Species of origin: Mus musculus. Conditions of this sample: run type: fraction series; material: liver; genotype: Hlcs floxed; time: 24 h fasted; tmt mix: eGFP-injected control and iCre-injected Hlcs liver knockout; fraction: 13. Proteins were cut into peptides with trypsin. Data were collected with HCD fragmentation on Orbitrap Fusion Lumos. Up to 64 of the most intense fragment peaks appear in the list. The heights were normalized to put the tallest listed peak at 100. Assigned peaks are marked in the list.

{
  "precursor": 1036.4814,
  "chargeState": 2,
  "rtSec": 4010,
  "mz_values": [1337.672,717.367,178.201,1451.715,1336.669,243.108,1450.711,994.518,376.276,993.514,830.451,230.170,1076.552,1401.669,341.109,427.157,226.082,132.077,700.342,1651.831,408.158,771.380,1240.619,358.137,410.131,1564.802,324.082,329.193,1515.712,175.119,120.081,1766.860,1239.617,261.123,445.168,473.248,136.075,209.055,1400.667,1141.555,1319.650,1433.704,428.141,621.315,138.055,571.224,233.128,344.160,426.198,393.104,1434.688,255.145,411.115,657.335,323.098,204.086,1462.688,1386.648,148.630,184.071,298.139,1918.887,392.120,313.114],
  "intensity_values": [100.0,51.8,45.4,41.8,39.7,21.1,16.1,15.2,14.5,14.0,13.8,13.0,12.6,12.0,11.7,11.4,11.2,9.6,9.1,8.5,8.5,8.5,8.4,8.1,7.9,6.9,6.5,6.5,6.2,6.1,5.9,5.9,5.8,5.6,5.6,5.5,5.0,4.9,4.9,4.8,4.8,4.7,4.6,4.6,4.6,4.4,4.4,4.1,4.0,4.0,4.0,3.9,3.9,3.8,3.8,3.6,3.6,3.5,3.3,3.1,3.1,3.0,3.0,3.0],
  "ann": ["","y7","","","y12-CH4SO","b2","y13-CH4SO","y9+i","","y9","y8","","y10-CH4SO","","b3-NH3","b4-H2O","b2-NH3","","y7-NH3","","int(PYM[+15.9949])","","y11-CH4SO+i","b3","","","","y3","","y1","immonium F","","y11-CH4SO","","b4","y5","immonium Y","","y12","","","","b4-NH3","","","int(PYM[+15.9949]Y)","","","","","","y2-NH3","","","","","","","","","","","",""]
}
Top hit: NQDSINPYM[+15.9949]YLPFGSGPR
P(correct): 0.98
Competing matches: none close
Chemical formula: C92H134N24O29S
Mass error: +0.6 ppm
Explained intensity: 45%
Backbone bonds with an ion: 10 of 17
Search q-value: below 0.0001
Precursor neutral mass: 2070.948 Da